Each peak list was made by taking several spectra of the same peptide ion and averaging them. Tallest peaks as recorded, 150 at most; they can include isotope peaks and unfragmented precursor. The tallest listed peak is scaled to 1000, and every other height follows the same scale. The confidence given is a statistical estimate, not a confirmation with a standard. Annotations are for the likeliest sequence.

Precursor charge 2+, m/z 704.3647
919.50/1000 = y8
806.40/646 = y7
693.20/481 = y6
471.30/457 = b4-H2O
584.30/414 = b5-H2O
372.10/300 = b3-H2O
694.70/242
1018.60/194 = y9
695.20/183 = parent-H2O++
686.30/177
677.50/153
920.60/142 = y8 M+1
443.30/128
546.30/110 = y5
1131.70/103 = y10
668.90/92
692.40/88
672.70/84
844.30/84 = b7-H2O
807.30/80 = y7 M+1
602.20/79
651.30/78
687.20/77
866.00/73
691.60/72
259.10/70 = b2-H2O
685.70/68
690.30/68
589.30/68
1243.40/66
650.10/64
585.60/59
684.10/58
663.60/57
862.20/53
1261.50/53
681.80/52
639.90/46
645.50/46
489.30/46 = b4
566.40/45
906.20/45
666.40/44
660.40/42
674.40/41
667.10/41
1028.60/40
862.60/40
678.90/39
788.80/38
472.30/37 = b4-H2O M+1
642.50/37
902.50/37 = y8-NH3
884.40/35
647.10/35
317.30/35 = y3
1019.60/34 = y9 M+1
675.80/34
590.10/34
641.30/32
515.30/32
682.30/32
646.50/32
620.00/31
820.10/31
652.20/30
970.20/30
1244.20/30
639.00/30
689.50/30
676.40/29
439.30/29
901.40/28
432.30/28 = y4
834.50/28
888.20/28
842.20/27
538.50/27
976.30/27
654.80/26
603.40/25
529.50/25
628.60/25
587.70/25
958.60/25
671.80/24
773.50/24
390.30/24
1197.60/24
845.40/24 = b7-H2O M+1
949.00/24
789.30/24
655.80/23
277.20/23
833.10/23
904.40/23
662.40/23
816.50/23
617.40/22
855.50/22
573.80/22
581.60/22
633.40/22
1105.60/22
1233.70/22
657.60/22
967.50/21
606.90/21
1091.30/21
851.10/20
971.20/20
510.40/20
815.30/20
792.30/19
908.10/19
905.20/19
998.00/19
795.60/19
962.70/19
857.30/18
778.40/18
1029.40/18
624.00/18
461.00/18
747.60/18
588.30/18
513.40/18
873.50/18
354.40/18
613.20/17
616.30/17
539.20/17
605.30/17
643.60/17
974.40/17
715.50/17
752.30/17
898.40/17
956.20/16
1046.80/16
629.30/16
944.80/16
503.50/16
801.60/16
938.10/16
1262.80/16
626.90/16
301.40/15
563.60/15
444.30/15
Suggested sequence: EM[+15.9949]LVLLM[+15.9949]NDGLK
Confidence in the match: 99%
Modifications: oxidation on M2 and oxidation on M7 | Elemental formula: C60H106N14O20S2 | Calculated monoisotopic mass: 1406.7149 Da | Intensity explained: 49% | Bonds covered: 8 of 11 | Organism: Schizosaccharomyces pombe

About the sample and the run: Sample source (organism): Schizosaccharomyces pombe. Acquired with CID fragmentation. Fragments were measured at unit resolution, so match them within 0.5 m/z.